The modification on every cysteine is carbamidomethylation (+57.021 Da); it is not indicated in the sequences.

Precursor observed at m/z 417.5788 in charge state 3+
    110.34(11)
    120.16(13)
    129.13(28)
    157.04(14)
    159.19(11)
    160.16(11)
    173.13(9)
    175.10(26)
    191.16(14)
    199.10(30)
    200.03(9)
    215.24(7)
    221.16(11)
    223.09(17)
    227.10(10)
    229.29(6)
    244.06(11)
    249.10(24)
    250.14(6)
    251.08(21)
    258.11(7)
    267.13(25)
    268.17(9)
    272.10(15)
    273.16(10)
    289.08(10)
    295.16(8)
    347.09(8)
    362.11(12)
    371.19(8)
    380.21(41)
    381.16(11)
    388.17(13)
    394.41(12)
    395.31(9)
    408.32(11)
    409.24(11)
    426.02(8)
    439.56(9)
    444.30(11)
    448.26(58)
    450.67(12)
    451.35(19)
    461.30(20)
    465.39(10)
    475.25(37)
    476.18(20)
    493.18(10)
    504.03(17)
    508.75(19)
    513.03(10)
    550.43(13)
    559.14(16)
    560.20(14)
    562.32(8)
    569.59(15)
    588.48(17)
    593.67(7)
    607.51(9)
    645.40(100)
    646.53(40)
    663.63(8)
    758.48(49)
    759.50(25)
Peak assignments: [(645.40, "y6"), (448.26, "y8²⁺"), (758.48, "y7"), (380.21, "y7²⁺ or y10³⁺"), (646.53, "y6 13C"), (475.25, "y4"), (199.10, "a2"), (175.10, "y1"), (759.50, "y7 13C"), (569.59, "y10²⁺"), (388.17, "y3"), (513.03, "y9²⁺"), (289.08, "y2")]
Hits: {"ILEHLGLSVNR": 0.99}
Chemical formula: C55H95N17O16
Theoretical neutral mass: 1249.7143 Da
Matched intensity: 42%
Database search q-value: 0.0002
Protein match: Pseudouridine synthase (KEC54_21785, A0AAX3WC06)
Taxon: Methylorubrum extorquens
Neutral mass: 1249.715 Da
Residues the ladder does not order: G6-L7

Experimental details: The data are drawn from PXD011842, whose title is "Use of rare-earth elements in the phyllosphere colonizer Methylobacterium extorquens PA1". The material is from Methylorubrum extorquens PA1. The study examines how rare-earth elements such as La3+ regulate methanol dehydrogenases and other proteins in the phyllosphere bacterium Methylobacterium extorquens PA1. Proteomes of bacteria recovered from Arabidopsis thaliana leaves (in planta) were compared with those of bacteria grown on plates, and La3+-regulated proteins were identified in defined media. Sample conditions: strain: PA1; material: bacterial cells. Digestion: trypsin. The instrument was Orbitrap Fusion, and the fragmentation method was HCD. MS2 resolution: low (0.5 m/z tolerance).